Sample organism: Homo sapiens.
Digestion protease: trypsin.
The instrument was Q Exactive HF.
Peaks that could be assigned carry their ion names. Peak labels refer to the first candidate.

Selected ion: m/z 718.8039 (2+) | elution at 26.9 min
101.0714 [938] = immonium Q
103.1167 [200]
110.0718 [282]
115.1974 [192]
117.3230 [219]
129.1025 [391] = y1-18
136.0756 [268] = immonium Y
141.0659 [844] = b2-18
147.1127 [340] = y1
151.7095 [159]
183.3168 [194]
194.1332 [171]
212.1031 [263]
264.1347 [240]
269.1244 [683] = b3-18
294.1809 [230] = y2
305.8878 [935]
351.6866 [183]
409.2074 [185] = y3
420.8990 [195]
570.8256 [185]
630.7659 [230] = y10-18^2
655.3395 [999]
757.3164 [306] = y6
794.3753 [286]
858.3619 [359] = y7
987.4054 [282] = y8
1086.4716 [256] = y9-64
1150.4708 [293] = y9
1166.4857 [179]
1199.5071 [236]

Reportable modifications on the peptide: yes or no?
Yes. Mods: oxidation on M9.

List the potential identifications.
GTQYETNSM[Oxidation]DFK (confidence 99%)

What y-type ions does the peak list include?
y1, y2, y3, y6, y7, y8 and y9.

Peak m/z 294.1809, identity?
The signal at m/z 294.1809 corresponds to y2, namely the last 2 residues (FK), charge 1+.

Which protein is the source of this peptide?
Cadherin-4 (CDH4, P55283), residues 67 to 78.

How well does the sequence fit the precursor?
Error +0.5 ppm vs. calculated m/z 718.8036.